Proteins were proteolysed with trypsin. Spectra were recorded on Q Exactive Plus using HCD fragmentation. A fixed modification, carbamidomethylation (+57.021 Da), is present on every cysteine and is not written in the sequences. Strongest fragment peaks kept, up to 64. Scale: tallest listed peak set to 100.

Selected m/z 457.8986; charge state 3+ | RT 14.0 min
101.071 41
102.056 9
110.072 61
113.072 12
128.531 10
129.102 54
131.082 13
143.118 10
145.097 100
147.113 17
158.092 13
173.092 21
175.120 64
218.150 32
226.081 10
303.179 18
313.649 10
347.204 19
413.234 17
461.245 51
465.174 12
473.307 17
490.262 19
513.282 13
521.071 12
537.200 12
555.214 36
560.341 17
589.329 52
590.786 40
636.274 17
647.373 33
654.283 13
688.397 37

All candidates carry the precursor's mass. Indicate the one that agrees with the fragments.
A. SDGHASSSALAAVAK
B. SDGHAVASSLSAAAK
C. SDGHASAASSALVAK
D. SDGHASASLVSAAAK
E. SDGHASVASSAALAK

E. How many b and y ions does each candidate match? 3 for A, 5 for B, 3 for C, 4 for D and 7 for E.

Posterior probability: 99%
Peaks accounted for: 110.072 [imm. H]; 129.102 [y1-H2O+]; 147.113 [y1+]; 218.150 [y2+]; 473.307 [y5+]; 537.200 [b6-H2O+]; 555.214 [b6+]; 560.341 [y6+]; 636.274 [b7-H2O+]; 647.373 [y7+]; 654.283 [b7+]